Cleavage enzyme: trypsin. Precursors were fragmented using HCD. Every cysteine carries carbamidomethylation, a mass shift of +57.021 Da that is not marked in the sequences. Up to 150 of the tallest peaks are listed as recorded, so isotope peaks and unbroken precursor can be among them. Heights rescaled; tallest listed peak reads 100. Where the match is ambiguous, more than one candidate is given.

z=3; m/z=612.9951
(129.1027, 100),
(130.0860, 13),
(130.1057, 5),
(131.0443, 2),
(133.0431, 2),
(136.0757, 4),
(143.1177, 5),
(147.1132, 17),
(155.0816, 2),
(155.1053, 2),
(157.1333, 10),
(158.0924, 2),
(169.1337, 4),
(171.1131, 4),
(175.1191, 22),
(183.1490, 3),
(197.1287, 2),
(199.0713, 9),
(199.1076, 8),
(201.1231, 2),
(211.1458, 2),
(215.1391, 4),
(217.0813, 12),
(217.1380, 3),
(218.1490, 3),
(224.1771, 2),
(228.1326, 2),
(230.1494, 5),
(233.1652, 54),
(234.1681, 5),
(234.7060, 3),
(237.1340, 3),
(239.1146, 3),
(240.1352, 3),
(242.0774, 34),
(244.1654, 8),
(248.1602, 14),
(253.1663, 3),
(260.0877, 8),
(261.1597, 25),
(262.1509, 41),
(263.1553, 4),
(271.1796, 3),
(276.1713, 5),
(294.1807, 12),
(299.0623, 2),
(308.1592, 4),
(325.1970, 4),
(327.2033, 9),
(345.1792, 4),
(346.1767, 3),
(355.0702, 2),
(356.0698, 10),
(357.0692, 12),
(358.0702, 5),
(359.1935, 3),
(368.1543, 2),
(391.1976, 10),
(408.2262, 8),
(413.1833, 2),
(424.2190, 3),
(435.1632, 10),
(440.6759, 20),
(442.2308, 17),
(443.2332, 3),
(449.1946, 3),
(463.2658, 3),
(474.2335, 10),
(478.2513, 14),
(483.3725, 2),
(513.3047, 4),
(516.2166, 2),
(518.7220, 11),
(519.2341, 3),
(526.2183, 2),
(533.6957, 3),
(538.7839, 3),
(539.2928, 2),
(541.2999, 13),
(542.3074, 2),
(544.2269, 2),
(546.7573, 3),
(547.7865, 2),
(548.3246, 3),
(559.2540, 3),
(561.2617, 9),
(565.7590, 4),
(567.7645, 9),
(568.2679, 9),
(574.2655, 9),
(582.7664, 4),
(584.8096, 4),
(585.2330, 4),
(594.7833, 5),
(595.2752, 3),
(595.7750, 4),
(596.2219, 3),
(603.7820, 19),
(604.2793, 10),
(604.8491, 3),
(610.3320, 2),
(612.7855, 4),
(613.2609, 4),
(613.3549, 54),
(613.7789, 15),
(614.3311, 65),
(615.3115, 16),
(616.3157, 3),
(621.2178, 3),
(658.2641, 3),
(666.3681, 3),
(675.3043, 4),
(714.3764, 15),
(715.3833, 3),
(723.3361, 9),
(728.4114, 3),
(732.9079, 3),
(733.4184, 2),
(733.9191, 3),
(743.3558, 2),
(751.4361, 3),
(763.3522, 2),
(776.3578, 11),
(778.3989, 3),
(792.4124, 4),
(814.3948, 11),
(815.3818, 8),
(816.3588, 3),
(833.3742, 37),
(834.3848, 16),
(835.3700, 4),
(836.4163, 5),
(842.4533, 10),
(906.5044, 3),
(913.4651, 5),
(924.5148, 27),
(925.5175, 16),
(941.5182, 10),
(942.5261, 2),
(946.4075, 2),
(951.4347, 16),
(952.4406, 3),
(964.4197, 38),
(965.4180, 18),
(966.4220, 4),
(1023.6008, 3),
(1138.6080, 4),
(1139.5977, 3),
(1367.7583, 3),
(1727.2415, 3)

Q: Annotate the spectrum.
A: {"147.1132": "y1", "248.1602": "y2", "478.2513": "y4", "615.3115": "y5", "308.1592": "y5++", "714.3764": "y6", "924.5148": "y8", "1138.6080": "y10", "1367.7583": "y12", "732.9079": "y13++", "131.0443": "b1", "260.0877": "b2", "814.3948": "b7", "913.4651": "b8", "129.1027": "y1-H2O", "130.0860": "y1-NH3", "230.1494": "y2-H2O", "359.1935": "y3-H2O", "906.5044": "y8-H2O", "242.0774": "b2-H2O", "345.1792": "a3", "327.2033": "internal PTK", "368.1543": "internal HTE", "442.2308": "internal PTKD", "541.2999": "internal PTKDV", "130.1057": "y1-H2O isotope", "443.2332": "internal PTKD isotope", "542.3074": "internal PTKDV isotope", "616.3157": "y5 isotope", "715.3833": "y6 isotope", "925.5175": "y8 isotope"}

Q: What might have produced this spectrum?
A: (carb)-SEIPTKDVPIVHTETK
Match probability: 99%